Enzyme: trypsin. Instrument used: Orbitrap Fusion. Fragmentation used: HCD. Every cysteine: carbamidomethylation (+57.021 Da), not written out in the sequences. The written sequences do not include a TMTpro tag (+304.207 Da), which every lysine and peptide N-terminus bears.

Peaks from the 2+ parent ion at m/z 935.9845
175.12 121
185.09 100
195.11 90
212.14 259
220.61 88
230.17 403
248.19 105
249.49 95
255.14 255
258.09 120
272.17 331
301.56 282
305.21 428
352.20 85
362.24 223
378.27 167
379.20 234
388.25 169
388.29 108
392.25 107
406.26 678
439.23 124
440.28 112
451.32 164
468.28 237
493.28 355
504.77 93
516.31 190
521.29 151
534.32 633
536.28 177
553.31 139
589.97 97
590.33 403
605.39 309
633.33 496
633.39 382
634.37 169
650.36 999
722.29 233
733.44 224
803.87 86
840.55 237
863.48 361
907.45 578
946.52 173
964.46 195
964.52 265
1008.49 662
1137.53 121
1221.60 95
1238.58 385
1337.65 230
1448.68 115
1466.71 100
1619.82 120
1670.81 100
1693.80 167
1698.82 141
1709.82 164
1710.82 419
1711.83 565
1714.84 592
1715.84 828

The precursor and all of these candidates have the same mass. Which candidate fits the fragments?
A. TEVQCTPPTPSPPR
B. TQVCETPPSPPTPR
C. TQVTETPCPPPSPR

C, which is TQVTETPCPPPSPR. Matched b and y ions by option: 5 for A, 7 for B and 15 for C.

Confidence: 99%
Assignments: 650.36 -> y6; 406.26 -> b1; 1008.49 -> y9; 534.32 -> b2; 907.45 -> y8; 633.33 -> y6-NH3; 305.21 -> cleaved tag; 1238.58 -> y11; 633.39 -> b3; 863.48 -> b5; 272.17 -> y2; 605.39 -> a3; 964.52 -> b6; 255.14 -> y2-NH3; 379.20 -> internal PPPS; 1337.65 -> y12; 516.31 -> b2-H2O; 536.28 -> y5-NH3; 946.52 -> b6-H2O; 378.27 -> a1; 553.31 -> y5; 439.23 -> y4-NH3; 1137.53 -> y10; 175.12 -> y1; 258.09 -> internal PC; 1448.68 -> y13-NH3; 185.09 -> internal PS; 1221.60 -> b8; 195.11 -> internal PP